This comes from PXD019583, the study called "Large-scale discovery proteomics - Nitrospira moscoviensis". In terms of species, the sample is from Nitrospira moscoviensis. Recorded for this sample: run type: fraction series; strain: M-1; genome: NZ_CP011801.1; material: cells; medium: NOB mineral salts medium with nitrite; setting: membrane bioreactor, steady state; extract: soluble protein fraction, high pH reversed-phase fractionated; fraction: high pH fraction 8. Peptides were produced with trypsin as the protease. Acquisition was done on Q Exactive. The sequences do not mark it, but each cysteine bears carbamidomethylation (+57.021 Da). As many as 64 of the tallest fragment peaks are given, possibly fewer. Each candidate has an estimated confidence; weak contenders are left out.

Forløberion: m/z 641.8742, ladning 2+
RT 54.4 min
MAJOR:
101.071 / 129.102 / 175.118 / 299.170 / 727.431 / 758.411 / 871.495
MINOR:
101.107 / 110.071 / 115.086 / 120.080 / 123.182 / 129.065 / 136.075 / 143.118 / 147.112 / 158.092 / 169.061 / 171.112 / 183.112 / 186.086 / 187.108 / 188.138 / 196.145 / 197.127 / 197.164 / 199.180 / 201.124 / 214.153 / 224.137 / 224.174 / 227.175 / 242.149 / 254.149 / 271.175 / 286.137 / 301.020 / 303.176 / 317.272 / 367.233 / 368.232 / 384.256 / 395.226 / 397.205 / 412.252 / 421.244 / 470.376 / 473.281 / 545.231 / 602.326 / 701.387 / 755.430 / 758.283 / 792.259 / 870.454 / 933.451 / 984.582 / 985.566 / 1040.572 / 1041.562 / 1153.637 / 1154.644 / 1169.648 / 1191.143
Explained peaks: y1 = 175.118 | y5 = 473.281 | y6 = 602.326 | y7 = 701.387 | y8 = 758.411 | y9 = 871.495 | y10 = 984.582 | y12 = 1169.648 | b2 = 171.112 | b3 = 299.170 | b4 = 412.252 | y1-NH3 = 158.092 | b4-NH3 = 395.226 | a2 = 143.118 | a3 = 271.175 | a4 = 384.256 | internal GA = 129.065 | internal GQ = 186.086 | internal LL-CO = 199.180 | internal QL-CO = 214.153 | internal LL = 227.175 | internal QL = 242.149 | internal GVE = 286.137 | imm Q = 101.071
Match: IGQLLGVEGAAVR (0.99)
Modified residues: none
Monoisotopic mass: 1281.7405 Da
Bonds covered: 9 of 12
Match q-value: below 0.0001
From protein: Carbamoyl phosphate synthase large chain (carB, A0A0K2GFT3)
Order taken from the database: G9-V12